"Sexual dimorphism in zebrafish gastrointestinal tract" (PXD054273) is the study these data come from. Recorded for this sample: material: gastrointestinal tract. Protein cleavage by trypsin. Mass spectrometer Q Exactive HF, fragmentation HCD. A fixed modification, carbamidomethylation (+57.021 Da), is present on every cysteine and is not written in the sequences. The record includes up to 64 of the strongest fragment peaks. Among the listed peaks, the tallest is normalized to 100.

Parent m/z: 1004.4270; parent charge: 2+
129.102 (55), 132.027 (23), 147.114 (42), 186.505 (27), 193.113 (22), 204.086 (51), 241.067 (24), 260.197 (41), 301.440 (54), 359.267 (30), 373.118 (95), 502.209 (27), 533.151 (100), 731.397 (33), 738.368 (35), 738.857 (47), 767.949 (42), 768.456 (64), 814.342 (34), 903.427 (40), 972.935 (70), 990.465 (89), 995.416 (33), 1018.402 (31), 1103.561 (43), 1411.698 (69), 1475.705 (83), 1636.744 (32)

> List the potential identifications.
CPDCPM[Oxidation]QLSGDNEEVLK
Estimated confidence: very high, 99%

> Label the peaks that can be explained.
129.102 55 y1-H2O
132.027 23 n/a
147.114 42 y1
186.505 27 n/a
193.113 22 n/a
204.086 51 n/a
241.067 24 n/a
260.197 41 y2
301.440 54 n/a
359.267 30 y3
373.118 95 b3
502.209 27 n/a
533.151 100 b4
731.397 33 y6
738.368 35 y13++
738.857 47 n/a
767.949 42 n/a
768.456 64 n/a
814.342 34 n/a
903.427 40 n/a
972.935 70 n/a
990.465 89 y9
995.416 33 precursor-H2O++
1018.402 31 n/a
1103.561 43 y10
1411.698 69 n/a
1475.705 83 y13
1636.744 32 n/a

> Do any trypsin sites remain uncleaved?
The peptide contains none.

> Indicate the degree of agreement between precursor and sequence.
The deviation from the calculated m/z of 1004.4265 is +0.5 ppm.

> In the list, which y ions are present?
y1, y2, y3, y6, y9, y10 and y13.

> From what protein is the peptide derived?
Fetuin B (fetub, E7FE90), residues 146 to 162.